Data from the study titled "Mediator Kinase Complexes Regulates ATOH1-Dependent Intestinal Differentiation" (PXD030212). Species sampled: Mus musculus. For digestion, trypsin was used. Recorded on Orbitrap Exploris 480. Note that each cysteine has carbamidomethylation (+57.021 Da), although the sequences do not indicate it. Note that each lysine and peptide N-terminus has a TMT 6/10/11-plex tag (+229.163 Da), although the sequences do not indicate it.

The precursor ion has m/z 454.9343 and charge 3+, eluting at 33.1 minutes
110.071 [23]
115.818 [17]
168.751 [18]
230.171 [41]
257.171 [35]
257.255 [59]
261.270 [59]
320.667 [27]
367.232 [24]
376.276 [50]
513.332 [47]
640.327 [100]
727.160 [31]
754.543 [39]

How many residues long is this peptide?
Residue count: 8.

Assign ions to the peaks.
376.276 y1 | 513.332 y2 | 257.171 y2 2+ | 367.232 b1 | 640.327 b4 | 320.667 b4 2+ | 110.071 imm. H | 230.171 whole tag

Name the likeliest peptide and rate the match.
#1 HSADLPHK (probable)

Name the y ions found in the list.
y1 and y2.

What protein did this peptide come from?
Zinc finger protein 639 (Znf639, Q99KZ6), residues 454 to 461; the same sequence is also encoded elsewhere (other genes: 1).

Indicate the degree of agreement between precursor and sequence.
m/z calculated: 454.9347. Resulting error: -0.8 ppm.